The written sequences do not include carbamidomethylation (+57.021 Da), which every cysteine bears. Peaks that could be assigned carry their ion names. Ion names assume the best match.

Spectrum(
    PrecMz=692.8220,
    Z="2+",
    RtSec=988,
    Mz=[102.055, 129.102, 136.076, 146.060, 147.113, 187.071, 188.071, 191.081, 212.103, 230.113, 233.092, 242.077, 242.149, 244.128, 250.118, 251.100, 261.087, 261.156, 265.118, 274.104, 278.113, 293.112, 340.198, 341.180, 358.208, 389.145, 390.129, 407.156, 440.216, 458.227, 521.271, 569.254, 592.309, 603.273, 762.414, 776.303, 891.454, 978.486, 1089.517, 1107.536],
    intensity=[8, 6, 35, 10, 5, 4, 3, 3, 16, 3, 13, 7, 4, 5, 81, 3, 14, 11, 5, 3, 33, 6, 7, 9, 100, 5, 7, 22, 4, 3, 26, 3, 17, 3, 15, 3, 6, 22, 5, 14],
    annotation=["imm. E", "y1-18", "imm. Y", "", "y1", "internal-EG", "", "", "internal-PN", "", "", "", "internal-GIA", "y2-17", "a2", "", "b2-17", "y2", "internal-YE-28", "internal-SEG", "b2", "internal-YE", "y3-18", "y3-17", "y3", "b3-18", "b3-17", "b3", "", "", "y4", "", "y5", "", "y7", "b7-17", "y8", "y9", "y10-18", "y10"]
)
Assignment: NYESEGIAYPNK (secure)
Chemical formula: C61H89N15O22 | Calculated monoisotopic mass: 1383.6307 Da | Matched intensity: 90% | Bond coverage: 9 of 11 | Residues whose order the peaks leave open: N1-Y2, G6-I7

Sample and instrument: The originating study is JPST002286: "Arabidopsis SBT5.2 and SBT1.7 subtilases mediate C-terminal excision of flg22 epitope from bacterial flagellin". Conditions of this sample: organism: Arabidopsis thaliana; strain: Columbia; material: native 2D gel piece of submerged culture medium; genotype: wild type; medium: B5 liquid medium with 1% sucrose; extract: in-gel Lys-C/trypsin digest; in-gel activity: highest active spot. Proteolysis: trypsin. These are HCD spectra acquired on Q Exactive.